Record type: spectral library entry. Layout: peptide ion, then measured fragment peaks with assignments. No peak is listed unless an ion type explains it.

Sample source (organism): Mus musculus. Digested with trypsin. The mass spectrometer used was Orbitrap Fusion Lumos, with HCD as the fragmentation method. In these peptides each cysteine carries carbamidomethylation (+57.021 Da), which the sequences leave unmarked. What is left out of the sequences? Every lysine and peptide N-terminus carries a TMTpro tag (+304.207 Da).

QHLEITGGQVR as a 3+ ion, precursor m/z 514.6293
110.071 52 imm H
158.093 3 y1-NH3
175.119 15 y1
186.087 2 internal-GQ
215.139 9 internal-IT
223.156 3 internal-HL-CO
243.110 4 internal-GGQ
243.134 8 internal-LE
251.150 4 internal-HL
257.161 4 y2-NH3
274.188 2 y2
277.156 2 b2-NH3²⁺
285.670 94 b2²⁺
305.215 4 intact tag
342.212 29 b3²⁺
344.157 5 internal-TGGQ
362.183 2 internal-HLE-H2O
380.193 2 internal-HLE
405.279 8 a1
406.733 61 b4²⁺
433.273 100 b1
459.268 5 y4
463.275 4 b5²⁺
499.263 3 y5-NH3
504.794 2 b6-H2O²⁺
516.290 34 y5
542.339 17 a2
555.308 4 y10²⁺
570.333 73 b2
570.822 2 b8²⁺
599.326 2 y6-H2O
600.312 4 y6-NH3
617.338 74 y6
683.417 3 b3
712.410 2 y7-H2O
713.396 2 y7-NH3
730.422 58 y7
812.459 5 b4
841.454 12 y8-H2O
859.465 79 y8
972.549 21 y9
1109.607 5 y10
Estimated confidence: firm

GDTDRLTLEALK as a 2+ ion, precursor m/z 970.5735
305.214 46 intact tag
451.320 96 y1
564.405 26 y2
624.402 62 y8²⁺
635.441 38 y3
693.338 44 b4
723.435 32 y10-H2O²⁺
732.444 100 y10²⁺
764.486 25 y4
849.439 29 b5
961.560 54 p-H2O²⁺
1305.702 38 b9
1376.736 38 b10
1461.825 27 a11
1463.865 32 y10
1489.822 36 b11
Estimated confidence: firm